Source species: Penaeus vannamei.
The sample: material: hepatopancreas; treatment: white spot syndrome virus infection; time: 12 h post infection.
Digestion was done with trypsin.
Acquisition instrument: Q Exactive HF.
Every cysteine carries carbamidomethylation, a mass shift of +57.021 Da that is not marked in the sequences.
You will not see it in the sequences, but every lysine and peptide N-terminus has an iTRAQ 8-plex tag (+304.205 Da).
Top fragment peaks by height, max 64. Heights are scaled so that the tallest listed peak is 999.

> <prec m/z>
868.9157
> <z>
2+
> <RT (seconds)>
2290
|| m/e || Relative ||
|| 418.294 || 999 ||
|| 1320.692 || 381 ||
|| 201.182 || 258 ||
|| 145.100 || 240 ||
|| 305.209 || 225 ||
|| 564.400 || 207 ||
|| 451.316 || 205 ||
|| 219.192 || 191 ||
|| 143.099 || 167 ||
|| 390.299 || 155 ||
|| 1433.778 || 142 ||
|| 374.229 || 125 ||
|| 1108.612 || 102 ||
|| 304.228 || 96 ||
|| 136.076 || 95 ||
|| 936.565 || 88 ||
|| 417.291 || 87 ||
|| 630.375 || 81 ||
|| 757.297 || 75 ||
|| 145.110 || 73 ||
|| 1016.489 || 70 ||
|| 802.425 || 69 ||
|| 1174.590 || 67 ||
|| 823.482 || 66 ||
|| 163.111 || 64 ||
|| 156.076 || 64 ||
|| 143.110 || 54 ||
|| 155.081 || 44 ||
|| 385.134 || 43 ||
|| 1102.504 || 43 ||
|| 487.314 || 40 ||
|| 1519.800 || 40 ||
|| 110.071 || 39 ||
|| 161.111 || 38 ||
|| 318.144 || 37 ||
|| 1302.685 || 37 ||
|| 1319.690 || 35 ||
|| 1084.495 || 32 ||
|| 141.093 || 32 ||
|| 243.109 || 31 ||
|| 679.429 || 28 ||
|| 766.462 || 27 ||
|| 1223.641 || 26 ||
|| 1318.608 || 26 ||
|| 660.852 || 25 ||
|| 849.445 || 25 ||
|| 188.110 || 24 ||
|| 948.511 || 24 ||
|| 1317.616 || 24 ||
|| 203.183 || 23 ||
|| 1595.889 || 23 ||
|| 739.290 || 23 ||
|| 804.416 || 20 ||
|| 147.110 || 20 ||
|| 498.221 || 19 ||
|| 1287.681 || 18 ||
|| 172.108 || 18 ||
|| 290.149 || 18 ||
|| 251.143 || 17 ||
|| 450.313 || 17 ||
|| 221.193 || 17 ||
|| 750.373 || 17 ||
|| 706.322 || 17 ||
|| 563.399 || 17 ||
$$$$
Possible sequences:
1) MNAEVVACSIDSH	55%
Annotation: [(110.071, "H immonium"), (156.076, "y1"), (243.109, "y2"), (750.373, "b4"), (849.445, "b5"), (948.511, "b6")]